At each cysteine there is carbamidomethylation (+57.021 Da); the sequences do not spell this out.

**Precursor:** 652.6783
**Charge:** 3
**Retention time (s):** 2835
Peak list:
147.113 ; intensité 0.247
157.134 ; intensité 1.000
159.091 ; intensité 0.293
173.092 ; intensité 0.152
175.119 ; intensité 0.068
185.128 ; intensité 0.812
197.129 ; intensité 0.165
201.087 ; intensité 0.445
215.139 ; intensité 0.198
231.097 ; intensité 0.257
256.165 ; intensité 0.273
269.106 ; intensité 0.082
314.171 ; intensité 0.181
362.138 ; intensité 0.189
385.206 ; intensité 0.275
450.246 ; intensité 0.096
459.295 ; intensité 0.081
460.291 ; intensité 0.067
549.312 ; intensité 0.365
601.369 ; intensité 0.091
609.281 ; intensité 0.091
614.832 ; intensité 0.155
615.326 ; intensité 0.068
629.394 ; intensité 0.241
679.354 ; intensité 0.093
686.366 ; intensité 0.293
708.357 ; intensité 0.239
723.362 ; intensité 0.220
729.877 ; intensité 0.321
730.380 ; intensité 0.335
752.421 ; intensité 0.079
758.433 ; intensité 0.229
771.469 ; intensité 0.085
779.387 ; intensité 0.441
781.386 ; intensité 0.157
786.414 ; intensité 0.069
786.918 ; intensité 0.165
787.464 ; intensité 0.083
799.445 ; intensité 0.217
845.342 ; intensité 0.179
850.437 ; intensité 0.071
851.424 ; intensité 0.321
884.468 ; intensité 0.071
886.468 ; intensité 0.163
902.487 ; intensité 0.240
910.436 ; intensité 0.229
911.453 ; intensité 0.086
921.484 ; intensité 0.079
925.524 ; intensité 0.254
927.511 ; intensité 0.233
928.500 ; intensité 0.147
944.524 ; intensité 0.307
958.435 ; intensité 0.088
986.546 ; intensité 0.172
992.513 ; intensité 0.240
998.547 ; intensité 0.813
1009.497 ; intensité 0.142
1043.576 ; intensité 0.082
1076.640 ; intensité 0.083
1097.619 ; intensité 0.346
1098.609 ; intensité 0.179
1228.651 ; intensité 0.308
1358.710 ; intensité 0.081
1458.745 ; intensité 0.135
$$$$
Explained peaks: 147.113: y1+ +K, 549.312: y5+, 686.366: y6+ +H, 799.445: y7+ +L, 927.511: y8+ +Q, 998.547: y9+ +A, 1097.619: y10+ +V, 1228.651: y11+ +M, 614.832: y11++, 679.354: y12++ +E, 1458.745: y13+ +T, 729.877: y13++, 786.414: y14++ +I, 886.468: y16++ +AE, 185.128: b2+ +AL, 256.165: b3+ +A, 385.206: b4+ +E, 157.134: a2+, 173.092: int AE-CO, 197.129: int IT-H2O, 201.087: int AE, 215.139: int IT, 231.097: int TE, 314.171: int LAE, 362.138: int TEM, 450.246: int AQLH, 730.380: y13++ isotope
Rank 1: ALAEITEMVAQLHGTMIK
Estimated confidence: 0.99
Calculated mass: 1955.0220 Da; Bonds covered: 13 of 17; From protein: FERM, ARHGEF and pleckstrin domain-containing protein 1 (FARP1, Q9Y4F1); Organism: Homo sapiens; Observed mass: 1955.013 Da; Order taken from the database: A1-L2, G14-I17

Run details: Sample origin: Homo sapiens. Fragmentation was done with HCD.